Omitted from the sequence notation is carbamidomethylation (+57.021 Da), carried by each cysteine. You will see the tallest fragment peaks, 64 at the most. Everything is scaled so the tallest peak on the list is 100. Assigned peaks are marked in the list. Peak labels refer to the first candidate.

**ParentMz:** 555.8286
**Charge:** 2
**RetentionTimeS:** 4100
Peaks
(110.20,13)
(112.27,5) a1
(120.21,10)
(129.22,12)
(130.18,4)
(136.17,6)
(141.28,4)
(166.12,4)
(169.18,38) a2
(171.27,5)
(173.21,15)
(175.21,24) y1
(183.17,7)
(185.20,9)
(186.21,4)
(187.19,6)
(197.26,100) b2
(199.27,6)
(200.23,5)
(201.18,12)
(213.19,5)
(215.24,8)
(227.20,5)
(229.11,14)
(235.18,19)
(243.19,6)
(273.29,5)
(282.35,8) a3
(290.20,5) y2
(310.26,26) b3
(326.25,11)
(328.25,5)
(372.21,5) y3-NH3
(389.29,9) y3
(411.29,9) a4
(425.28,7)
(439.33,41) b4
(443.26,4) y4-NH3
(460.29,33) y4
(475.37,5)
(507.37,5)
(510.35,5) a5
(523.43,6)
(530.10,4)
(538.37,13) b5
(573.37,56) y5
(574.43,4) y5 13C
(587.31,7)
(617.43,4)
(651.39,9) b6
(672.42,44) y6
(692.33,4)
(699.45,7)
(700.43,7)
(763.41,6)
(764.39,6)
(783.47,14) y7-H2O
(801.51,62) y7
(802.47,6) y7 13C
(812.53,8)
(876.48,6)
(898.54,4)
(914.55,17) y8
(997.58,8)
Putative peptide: [Delta:H(2)C(2)]-LGIEVIAVDR
Estimated probability: 85%
Close rivals: something unlisted 15%
Monoisotopic mass: 1109.6445 Da
Intensity explained: 64%
Bonds covered: 8 of 9
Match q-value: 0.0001

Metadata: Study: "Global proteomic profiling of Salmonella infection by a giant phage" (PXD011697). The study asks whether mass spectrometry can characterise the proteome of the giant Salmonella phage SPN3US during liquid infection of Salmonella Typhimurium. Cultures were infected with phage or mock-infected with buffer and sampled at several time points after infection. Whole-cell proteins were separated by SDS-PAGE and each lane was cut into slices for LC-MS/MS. The sample: organism: Salmonella enterica serovar Typhimurium; material: cells; medium: M9CA medium with glucose. Proteins were proteolysed with trypsin. The mass spectrometer was Orbitrap Fusion Lumos. Expect fragment mass errors of up to 0.5 m/z.